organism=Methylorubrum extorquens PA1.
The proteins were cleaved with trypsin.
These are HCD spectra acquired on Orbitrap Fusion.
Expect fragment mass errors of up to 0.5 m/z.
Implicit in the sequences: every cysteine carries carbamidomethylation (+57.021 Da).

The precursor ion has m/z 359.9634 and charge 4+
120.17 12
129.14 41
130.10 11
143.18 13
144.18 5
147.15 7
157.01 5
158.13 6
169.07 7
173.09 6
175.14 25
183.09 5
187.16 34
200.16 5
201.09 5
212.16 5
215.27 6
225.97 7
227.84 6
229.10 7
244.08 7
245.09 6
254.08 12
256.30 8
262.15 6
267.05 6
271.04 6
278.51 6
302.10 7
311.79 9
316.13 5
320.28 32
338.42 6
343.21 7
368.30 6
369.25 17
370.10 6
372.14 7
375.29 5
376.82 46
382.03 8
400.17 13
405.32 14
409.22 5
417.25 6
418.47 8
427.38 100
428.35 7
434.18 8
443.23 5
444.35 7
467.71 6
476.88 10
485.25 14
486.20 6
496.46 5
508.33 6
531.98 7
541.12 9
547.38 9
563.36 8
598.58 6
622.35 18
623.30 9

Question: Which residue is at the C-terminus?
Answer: Arginine, written R.

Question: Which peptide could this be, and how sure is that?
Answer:
  LKDAGVTINRPPR, probability 99%

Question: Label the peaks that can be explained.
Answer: {"y1": 175.14, "y2-H2O": 254.08, "y5++": 320.28, "y3": 369.25, "y3 M+1": 370.10, "y6++": 376.82, "b8++ or a4": 400.17, "y7-H2O++": 418.47, "y7++": 427.38, "y8++": 476.88, "b5": 485.25, "b5 M+1": 486.20, "y10++": 541.12, "y5-NH3": 622.35, "y5-NH3 M+1": 623.30}

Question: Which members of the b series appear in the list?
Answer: b5.

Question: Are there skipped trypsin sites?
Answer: Cleavage was missed after K2, for a total of 1.

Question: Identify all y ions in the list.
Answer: y1, y3, y5, y6, y7, y8 and y10.